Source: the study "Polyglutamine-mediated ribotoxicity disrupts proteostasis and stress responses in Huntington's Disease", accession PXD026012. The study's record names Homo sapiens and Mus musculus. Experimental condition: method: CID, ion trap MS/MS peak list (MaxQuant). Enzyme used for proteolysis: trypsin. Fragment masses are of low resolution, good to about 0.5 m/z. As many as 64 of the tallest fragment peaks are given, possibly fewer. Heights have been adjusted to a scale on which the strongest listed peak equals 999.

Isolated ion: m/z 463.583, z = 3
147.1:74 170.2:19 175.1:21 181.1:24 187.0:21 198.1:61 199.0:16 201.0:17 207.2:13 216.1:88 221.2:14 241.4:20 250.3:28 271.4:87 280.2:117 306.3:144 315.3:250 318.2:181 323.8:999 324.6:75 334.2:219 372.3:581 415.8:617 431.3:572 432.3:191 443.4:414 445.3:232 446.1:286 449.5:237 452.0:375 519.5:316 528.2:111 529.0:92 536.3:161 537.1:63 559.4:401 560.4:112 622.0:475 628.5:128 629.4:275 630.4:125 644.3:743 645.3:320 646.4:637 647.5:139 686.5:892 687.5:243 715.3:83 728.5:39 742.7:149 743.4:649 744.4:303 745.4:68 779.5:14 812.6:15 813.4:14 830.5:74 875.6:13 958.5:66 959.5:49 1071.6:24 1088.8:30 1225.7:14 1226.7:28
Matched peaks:
147.1,y1
216.1,y3^2 or y5^3
280.2,y4^2
306.3,a2
318.2,y2
323.8,y5^2
334.2,b2
372.3,b5^2
415.8,b6^2
431.3,y3
432.3,y3+i
528.2,y8^2
536.3,b8^2
559.4,y4
560.4,y4+i
622.0,b9^2
644.3,b4
645.3,b4+i
646.4,y5
647.5,y5+i
728.5,y6-NH3
743.4,b5
744.4,b5+i
830.5,b6
958.5,b7
959.5,b7+i
1071.6,b8
Match: FWYFVSQLK[Carbamyl]K
Confidence: high
Alternative assignments: none close
Modified residues: carbamylation on K9 | Calculated monoisotopic mass: 1387.7289 Da | Intensity explained: 63% | Bond coverage: 7 of 9 | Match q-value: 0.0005 | Residues whose order the peaks leave open: F1-W2, Y3-F4